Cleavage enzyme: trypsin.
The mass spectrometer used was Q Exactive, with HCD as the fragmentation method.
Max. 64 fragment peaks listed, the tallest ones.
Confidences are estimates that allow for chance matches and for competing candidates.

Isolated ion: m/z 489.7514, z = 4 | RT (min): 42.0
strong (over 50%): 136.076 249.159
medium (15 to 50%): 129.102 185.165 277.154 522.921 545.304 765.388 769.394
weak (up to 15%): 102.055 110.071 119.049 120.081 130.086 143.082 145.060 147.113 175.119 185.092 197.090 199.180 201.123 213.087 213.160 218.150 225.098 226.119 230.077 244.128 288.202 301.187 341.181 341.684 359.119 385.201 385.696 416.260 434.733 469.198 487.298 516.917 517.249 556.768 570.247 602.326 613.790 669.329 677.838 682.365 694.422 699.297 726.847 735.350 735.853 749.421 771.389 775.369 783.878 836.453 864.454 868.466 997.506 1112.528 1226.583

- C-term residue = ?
  R = arginine.

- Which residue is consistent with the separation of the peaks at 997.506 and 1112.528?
  The gap comes to 115.022. The residue that fits is aspartate (D), residue mass 115.027.

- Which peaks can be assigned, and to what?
  y1+ = 175.119, y2+ = 288.202, y3+ = 416.260, y4+ = 545.304, y5+ = 682.365, y5++ = 341.684, y6+ = 769.394, y6++ = 385.201, y7+ = 868.466, y7++ = 434.733, y8+ = 997.506, y9+ = 1112.528, y9++ = 556.768, y10+ = 1226.583, y10++ = 613.790, y11++ = 677.838, y12++ = 735.350, y13++ = 783.878, y13+++ = 522.921, b2+ = 277.154, y11-NH3++ = 669.329, y13-NH3++ = 775.369, a2+ = 249.159, int PD-CO = 185.092, int PD = 213.087, int SH = 225.098, int ND = 230.077, int DK = 244.128, int PDK = 341.181, int NDE = 359.119, int PDKND = 570.247, int PDKNDE = 699.297, imm. E = 102.055, imm. H = 110.071, imm. Y = 136.076, y12++ M+1 = 735.853

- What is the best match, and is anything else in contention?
  YLIPDKNDEVSHEQLR 0.99

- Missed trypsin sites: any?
  1, located after K6.